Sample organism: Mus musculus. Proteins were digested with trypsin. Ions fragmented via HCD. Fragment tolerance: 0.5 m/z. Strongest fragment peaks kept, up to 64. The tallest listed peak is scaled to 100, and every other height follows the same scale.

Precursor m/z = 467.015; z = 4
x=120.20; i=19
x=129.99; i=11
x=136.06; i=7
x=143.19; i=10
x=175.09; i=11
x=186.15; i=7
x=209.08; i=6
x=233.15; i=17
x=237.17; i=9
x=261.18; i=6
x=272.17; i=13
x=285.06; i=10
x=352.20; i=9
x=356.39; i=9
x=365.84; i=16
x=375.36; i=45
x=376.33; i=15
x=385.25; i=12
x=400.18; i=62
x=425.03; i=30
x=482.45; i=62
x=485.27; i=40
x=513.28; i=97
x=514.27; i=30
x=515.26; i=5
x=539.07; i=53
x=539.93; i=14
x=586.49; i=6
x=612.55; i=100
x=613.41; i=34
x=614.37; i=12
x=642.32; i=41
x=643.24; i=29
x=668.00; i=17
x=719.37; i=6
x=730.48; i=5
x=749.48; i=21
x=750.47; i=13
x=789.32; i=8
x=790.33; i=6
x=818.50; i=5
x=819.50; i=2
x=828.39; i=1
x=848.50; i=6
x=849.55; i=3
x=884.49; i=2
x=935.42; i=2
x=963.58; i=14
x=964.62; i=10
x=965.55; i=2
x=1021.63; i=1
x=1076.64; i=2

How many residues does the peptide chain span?
Its length is 15 residues.

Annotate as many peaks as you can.
175.09  y(1) +R
272.17  y(2) +P
385.25  y(3) +L
749.48  y(6) +HVK
375.36  y(6)++
848.50  y(7) +V
425.03  y(7)++
963.58  y(8) +D
482.45  y(8)++
1076.64  y(9) +I
539.07  y(9)++
400.18  b(3) +REN
642.32  b(5) +LE
789.32  b(6) +F
884.49  b(7)-H2O
485.27  a(4)
513.28  b(4) or y(4)
612.55  y(10)++ or y(5)
668.00  b(11)-H2O++ or y(11)-H2O++
120.20  imm. F
750.47  y(6) 13C
849.55  y(7) 13C
964.62  y(8) 13C

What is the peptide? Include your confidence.
RENLEFIDVHVKLPR, 0.99

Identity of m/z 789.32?
The peak at m/z 789.32 belongs to b(6), i.e. the first 6 residues (RENLEF), charge 1+.

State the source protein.
Leukocyte elastase inhibitor A (Serpinb1a, Q9D154), residues 261 to 275.

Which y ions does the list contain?
y1, y2, y3, y6, y7, y8 and y9.

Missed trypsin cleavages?
2; cleavage was missed after R1 and K12.